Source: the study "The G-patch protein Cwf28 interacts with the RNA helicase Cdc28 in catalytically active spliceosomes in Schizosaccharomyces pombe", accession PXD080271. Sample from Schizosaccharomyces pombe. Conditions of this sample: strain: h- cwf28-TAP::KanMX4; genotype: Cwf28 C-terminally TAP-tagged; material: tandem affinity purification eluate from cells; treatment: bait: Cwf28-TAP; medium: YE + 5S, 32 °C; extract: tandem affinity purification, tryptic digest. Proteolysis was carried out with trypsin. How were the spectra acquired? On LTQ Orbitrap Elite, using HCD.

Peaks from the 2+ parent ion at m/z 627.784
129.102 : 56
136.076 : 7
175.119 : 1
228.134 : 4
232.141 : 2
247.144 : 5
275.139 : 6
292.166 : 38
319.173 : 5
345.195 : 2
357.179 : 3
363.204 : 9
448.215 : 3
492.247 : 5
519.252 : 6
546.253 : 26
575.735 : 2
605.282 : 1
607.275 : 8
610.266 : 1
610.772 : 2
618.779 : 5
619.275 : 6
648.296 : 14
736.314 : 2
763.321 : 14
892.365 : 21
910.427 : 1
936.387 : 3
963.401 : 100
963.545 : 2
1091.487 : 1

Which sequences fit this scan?
YKAEDEAESGR, probability 0.99

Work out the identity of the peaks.
175.12: y1 | 232.14: y2 | 319.17: y3 | 448.22: y4 | 519.25: y5 | 648.30: y6 | 763.32: y7 | 892.37: y8 | 963.40: y9 | 1091.49: y10 | 546.25: y10(2+) | 292.17: b2 | 363.20: b3 | 492.25: b4 | 607.28: b5 | 736.31: b6 | 936.39: b8 | 275.14: b2-NH3 | 345.20: b3-H2O | 618.78: parent-H2O(2+) | 619.28: parent-NH3(2+) | 136.08: imm(Y)

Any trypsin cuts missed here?
1 missed, following K2.

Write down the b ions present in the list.
b2, b3, b4, b5, b6 and b8.

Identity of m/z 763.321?
The annotation at m/z 763.321 is y7, which stands for the last 7 residues (DEAESGR), charge 1+.